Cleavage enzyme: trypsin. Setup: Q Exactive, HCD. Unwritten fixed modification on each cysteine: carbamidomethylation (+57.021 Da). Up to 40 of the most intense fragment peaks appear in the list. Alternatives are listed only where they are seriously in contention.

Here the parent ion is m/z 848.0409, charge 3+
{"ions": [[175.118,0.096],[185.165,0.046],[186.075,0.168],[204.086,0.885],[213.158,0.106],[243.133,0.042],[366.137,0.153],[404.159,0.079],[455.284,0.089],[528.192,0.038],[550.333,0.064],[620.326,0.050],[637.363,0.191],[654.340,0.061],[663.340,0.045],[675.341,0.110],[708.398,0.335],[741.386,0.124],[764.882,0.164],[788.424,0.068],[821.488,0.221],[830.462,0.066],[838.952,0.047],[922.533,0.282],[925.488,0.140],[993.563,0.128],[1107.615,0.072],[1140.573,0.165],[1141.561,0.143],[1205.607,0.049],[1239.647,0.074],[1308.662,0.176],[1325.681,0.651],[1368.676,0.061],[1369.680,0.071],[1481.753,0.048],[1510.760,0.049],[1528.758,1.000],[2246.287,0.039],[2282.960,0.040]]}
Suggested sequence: MSN[+1216.4229]ATLASYIVR
ID confidence: 90%
Alternative assignments: none close
Chemical formula: C103H172N18O53S; Calculated monoisotopic mass: 2541.1038 Da; Mass error: -1.1 ppm; Matched intensity: 73%; Order not shown by the fragments: M1-S2, Y9-V11
Identified fragments: 175.118: y1 | 550.333: y4 | 637.363: y5 | 708.398: y6 | 821.488: y7 | 922.533: y8 | 993.563: y9 | 1107.615: y10 | 404.159: b4 | 186.075: oxonium HexNAc-H2O | 204.086: oxonium HexNAc | 366.137: oxonium HexHexNAc | 528.192: oxonium Hex2HexNAc | 663.340: Y0^2+ | 764.882: Y1^2+ | 1325.681: Y0 | 1528.758: Y1 | 185.165: internal IV-28 | 213.158: internal IV